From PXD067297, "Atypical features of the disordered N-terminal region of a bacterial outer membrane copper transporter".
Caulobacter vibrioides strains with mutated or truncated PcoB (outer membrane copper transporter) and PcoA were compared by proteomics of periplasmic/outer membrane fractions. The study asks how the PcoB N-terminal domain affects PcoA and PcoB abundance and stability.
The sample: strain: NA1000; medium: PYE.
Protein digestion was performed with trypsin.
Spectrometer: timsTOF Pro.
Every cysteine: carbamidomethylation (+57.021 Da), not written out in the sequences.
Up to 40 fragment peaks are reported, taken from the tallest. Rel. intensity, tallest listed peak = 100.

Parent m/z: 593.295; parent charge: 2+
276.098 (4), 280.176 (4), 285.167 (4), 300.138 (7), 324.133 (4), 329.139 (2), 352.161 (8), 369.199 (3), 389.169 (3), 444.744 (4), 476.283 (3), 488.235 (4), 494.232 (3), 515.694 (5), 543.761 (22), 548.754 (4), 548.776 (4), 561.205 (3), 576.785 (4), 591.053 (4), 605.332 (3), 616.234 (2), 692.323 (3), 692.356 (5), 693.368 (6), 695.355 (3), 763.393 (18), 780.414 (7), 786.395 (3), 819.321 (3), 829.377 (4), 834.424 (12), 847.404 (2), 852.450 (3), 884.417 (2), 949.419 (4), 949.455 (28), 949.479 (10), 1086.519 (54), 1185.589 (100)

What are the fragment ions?
b3	352.161
y4	476.283
b5	494.232
y10 2+	543.761
y5	605.332
y6	692.356
y7	763.393
y8	834.424
y9	949.455
y10	1086.519
p	1185.589

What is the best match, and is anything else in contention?
1) VHDAASESLTR, probability 99%

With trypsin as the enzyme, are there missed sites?
Zero missed sites.

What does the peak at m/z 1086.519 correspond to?
Ion y10 is the peak at m/z 1086.519: the last 10 residues (HDAASESLTR), charge 1+.

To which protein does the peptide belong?
histidine kinase (CCNA_02606, A0A0H3CCJ6), residues 87 to 97.

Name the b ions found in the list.
b3 and b5.